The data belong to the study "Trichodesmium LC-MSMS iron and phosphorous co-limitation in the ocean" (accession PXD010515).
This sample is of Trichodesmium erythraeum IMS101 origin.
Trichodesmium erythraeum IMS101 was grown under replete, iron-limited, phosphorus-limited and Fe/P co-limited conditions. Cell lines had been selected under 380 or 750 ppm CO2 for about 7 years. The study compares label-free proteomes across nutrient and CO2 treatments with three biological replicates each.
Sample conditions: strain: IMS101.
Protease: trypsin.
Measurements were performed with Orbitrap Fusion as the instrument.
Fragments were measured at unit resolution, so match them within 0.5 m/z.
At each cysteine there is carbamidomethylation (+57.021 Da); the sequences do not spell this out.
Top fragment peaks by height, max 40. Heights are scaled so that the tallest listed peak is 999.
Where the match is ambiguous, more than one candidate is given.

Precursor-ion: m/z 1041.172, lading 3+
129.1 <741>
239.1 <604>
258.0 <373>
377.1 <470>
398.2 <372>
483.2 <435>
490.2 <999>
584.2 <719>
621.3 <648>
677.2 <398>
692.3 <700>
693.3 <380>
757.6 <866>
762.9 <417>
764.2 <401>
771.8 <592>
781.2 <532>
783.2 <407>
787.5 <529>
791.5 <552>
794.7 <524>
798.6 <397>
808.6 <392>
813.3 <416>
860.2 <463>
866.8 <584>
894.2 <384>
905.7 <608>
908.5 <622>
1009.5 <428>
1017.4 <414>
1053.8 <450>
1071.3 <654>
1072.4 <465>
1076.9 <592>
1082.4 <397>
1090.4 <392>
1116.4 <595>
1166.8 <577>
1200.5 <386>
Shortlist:
1. KQEIIGEYQTHETDTGSADVQVAMLTEK (prob. 0.90)
Formula: C132H213N35O50S | Calculated monoisotopic mass: 3120.4921 Da | Bond coverage: 7 of 27 | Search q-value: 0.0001 | Protein match: Small ribosomal subunit protein uS15 (rpsO, Q11A13) | Location: 8-35 | Protein's organism: Trichodesmium erythraeum | Observed mass: 3120.494 Da | Stretches of unproven order: K1-Q9, T10-T13, D14-Q21, T26-K28
Matched peaks: {"y1-H2O or b2²⁺": 129.1, "b2-H2O": 239.1, "y3": 377.1, "y4": 490.2, "y5": 621.3, "y6": 692.3, "y6+i": 693.3, "y15²⁺": 783.2, "y7": 791.5, "y19²⁺": 1017.4}